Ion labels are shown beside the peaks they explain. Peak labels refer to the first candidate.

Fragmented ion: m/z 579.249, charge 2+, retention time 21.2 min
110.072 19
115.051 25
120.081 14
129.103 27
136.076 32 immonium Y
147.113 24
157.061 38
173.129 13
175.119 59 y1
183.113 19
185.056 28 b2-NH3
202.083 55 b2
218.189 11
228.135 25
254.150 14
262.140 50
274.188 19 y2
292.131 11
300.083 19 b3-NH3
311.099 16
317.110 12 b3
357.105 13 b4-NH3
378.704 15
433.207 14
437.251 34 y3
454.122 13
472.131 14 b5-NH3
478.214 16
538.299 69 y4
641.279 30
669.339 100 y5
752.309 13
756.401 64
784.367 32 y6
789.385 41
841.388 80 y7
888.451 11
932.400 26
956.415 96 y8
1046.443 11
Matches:
1. SNDGDMTYVR, probability 99%
Molecular formula: C46H72N14O19S | Explained intensity: 54% | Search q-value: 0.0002 | Precursor neutral mass: 1156.483 Da | Order taken from the database: S1-N2

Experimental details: The proteins underwent trypsin digestion. Tandem mass spectra were obtained on Q Exactive.